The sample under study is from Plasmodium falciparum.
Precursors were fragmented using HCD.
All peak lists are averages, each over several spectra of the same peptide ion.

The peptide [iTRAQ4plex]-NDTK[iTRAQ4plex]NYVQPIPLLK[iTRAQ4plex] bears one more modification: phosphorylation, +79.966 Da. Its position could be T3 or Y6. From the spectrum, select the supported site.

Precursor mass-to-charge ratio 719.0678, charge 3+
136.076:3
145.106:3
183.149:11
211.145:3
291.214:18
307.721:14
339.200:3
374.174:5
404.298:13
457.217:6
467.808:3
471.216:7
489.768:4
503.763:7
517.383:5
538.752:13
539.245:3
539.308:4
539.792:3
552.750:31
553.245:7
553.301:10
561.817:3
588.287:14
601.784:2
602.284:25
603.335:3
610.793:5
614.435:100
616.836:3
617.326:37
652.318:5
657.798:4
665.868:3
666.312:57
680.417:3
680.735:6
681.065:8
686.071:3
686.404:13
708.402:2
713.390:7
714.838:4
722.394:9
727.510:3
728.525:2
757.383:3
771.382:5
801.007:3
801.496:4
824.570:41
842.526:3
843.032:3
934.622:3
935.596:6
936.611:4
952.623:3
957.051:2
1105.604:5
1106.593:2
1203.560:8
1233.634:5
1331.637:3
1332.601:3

T3 accounts for b5²⁺ at 471.216 and y11²⁺ at 801.007, which Y6 cannot do. T3 bears the modification, and the peptide is [iTRAQ4plex]-NDT[Phospho]K[iTRAQ4plex]NYVQPIPLLK[iTRAQ4plex].

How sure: near certain
Peaks accounted for: 136.076 = imm. Y, 145.106 = tag ion, 183.149 = internal PI-CO, 211.145 = internal PI, 291.214 = y1, 307.721 = y4²⁺, 339.200 = internal QPI, 374.174 = b2, 404.298 = y2, 457.217 = b3-H3PO4, 471.216 = b5²⁺, 503.763 = b6-H3PO4²⁺, 517.383 = y3, 552.750 = b6²⁺, 553.245 = b6²⁺+i, 553.301 = b7-H3PO4²⁺, 602.284 = b7²⁺, 614.435 = y4, 617.326 = b8-H3PO4²⁺, 657.798 = b8-NH3²⁺, 666.312 = b8²⁺, 686.404 = precursor-H3PO4³⁺, 713.390 = precursor-NH3³⁺, 714.838 = b9²⁺, 722.394 = b10-H3PO4²⁺, 727.510 = y5, 728.525 = y5+i, 771.382 = b10²⁺, 801.007 = y11²⁺, 801.496 = y11²⁺+i, 824.570 = y6, 842.526 = y12-H3PO4²⁺, 843.032 = y12-H3PO4²⁺+i, 935.596 = y7-NH3, 936.611 = y7-NH3+i, 952.623 = y7, 1203.560 = b7, 1233.634 = b8-H3PO4